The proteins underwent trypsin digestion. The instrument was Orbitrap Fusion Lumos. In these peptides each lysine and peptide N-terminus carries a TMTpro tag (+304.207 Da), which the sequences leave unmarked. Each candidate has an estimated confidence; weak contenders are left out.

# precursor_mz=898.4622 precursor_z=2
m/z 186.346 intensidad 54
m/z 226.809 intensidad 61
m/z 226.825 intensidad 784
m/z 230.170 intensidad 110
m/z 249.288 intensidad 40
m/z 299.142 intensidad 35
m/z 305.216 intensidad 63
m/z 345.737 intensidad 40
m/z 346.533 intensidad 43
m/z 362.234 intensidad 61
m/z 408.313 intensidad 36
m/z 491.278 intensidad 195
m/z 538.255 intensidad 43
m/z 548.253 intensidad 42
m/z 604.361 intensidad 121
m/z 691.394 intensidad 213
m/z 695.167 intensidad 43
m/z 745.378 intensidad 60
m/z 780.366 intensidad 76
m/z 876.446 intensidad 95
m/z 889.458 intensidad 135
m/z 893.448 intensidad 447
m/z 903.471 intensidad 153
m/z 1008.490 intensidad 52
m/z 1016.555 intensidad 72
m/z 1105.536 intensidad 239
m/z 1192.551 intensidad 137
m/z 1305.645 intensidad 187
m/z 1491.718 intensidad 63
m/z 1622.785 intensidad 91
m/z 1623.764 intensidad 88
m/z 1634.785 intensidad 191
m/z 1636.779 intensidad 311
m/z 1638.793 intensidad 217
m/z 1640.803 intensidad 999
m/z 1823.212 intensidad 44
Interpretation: GEISPDINTAMTSR
Confidence: confident
Runners-up: none
Modifications: only the fixed ones
Formula: C68[13C]7H127N19[15N]2O27S
Error: -0.4 ppm
Backbone bonds with an ion: 6 of 13
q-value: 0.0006
Marked peaks:
whole tag 305.216
b1 362.234
b2 491.278
y5-NH3 548.253
b3 604.361
b4 691.394
y7 780.366
p-H2O++ 889.458
y8 893.448
b6 903.471
b7 1016.555
y10 1105.536
y11 1192.551
y12 1305.645